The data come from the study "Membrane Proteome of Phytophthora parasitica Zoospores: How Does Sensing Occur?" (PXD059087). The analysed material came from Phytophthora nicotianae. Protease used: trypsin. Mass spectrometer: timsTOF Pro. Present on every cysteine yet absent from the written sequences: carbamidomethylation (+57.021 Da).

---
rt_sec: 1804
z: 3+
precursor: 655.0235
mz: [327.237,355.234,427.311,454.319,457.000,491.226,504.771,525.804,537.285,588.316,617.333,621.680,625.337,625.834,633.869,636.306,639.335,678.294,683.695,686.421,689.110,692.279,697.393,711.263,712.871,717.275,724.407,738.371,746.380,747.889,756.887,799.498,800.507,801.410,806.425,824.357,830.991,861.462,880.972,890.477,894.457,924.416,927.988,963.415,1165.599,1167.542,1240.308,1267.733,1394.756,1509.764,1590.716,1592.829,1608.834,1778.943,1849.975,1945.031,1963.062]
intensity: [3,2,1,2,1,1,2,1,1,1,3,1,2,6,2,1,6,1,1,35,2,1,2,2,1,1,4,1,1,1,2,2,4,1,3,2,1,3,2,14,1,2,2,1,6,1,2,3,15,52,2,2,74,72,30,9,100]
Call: LAGLVDQTDNHIPTLTVR (prob. 0.99)
Modifications: none
Formula: C85H143N25O28
Mass error: -2.4 ppm
Intensity explained: 81%
Cleavages seen: 11 of 17
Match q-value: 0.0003
Neutral mass: 1962.049 Da
Annotation: 686.42 = y6 | 799.50 = y7 | 525.80 = y9²⁺ | 1394.76 = y12 | 1509.76 = y13 | 1608.83 = y14 | 861.46 = y15²⁺ | 1778.94 = y16 | 1849.98 = y17 | 617.33 = y17³⁺ | 355.23 = b4 | 697.39 = b7 | 639.34 = b12²⁺ | 738.37 = b14²⁺ | 625.34 = y11-NH3²⁺ | 746.38 = y13-H2O²⁺ | 880.97 = y16-H2O²⁺ | 327.24 = a4 | 1963.06 = p